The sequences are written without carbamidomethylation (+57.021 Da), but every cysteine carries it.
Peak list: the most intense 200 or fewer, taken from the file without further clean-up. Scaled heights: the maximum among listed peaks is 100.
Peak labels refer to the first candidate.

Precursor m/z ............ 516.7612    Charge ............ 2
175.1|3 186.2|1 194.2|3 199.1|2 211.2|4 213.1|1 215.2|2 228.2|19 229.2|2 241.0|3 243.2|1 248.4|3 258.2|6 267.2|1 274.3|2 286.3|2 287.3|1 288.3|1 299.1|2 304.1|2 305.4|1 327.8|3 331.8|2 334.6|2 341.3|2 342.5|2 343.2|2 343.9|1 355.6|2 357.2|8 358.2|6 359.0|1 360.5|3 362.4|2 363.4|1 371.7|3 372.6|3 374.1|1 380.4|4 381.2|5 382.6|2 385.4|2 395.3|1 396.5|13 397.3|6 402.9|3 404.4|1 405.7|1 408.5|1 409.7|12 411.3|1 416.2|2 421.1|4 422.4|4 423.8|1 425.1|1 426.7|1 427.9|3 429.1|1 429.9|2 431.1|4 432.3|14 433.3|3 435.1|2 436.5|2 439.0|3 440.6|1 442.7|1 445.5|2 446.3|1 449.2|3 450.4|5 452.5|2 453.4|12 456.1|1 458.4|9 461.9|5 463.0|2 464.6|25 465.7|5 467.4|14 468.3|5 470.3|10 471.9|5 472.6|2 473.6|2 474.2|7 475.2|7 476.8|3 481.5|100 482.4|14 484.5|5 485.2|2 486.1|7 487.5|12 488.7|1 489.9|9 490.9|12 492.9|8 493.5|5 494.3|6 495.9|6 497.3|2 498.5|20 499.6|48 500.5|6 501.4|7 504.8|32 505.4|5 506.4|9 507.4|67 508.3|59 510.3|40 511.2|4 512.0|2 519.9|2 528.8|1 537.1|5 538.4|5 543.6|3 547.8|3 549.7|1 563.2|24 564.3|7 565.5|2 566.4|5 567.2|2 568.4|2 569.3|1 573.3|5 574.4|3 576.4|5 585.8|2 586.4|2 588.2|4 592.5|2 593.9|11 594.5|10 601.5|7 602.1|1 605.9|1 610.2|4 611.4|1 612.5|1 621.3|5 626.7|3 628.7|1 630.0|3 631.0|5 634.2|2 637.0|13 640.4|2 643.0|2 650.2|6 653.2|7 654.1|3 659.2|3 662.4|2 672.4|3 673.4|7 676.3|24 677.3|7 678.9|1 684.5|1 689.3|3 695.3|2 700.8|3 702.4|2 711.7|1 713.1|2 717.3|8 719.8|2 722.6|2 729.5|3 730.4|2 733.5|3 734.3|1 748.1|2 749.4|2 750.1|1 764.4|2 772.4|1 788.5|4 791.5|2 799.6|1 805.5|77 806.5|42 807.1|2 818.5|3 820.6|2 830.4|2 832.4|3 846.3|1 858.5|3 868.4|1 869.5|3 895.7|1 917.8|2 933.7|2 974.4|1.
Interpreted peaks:
m/z 175.1: y1
m/z 304.1: y2
m/z 432.3: y3
m/z 563.2: y4
m/z 676.3: y5
m/z 805.5: y6
m/z 467.4: y7^2+
m/z 228.2: b2
m/z 357.2: b3
m/z 470.3: b4
m/z 858.5: b7
m/z 458.4: y7-18^2+
m/z 211.2: b2-17
m/z 507.4: p-18^2+
m/z 433.3: y3 13C
m/z 564.3: y4 13C
m/z 677.3: y5 13C
m/z 806.5: y6 13C
Rank 1: VQEIMQER (confidence 99%)
Formula: C42H73N13O15S
Explained intensity: 27%
Bond coverage: 7 of 7
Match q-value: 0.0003
Stretches of unproven order: none

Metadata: Taxon: Eubacterium limosum. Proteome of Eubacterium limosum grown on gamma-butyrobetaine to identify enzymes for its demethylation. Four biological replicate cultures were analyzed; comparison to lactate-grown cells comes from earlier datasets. Experimental condition: strain: ATCC 8486; genome: CP019962.1; material: cells; treatment: gamma-butyrobetaine as growth substrate; dose: 50 mM; medium: defined anaerobic low salt medium. The protease used was trypsin. Spectrometer: Orbitrap Fusion. Fragment m/z values are accurate only to about 0.5.